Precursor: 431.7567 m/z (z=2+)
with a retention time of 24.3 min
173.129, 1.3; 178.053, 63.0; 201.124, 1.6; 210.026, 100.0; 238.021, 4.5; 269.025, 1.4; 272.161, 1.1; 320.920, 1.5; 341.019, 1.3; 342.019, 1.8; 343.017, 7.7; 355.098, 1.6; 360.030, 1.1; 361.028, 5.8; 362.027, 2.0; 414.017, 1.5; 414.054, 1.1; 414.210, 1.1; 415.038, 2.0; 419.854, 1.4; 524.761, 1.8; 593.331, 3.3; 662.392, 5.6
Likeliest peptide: SIALAM[Oxidation]IK
Confidence: 0.90
Next best: none in contention
Formula: C38H71N9O11S
Error: -0.6 ppm
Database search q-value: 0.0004
From protein: Aminomethyltransferase (gcvT, P64224)
Protein positions: 325-332
Neutral mass: 861.499 Da
Peak assignments: 173.129 a2 | 201.124 b2 | 272.161 b3 | 662.392 y6

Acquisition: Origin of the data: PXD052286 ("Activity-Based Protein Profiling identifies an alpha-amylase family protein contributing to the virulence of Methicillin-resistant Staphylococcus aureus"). The biological source of the sample is Staphylococcus aureus. Activity-based protein profiling was used to find active retaining glycosidases in methicillin-resistant Staphylococcus aureus as possible drug targets. Live USA300 JE2 cells were labelled with a cocktail of three biotinylated glycosidase probes or with DMSO vehicle, in three biological replicates, and the probe-bound proteins were enriched on streptavidin and identified by LC-MS/MS. Candidate enzymes were then tested by CRISPRi silencing for growth, biofilm formation and virulence. The sample: strain: USA300 JE2; material: cells; medium: tryptic soy agar with 100 mM MgCl2; time: 24 h growth; extract: streptavidin enrichment of probe-labelled proteins. Proteins were digested with trypsin. Fragmentation was carried out by CID, with LTQ Orbitrap as the instrument.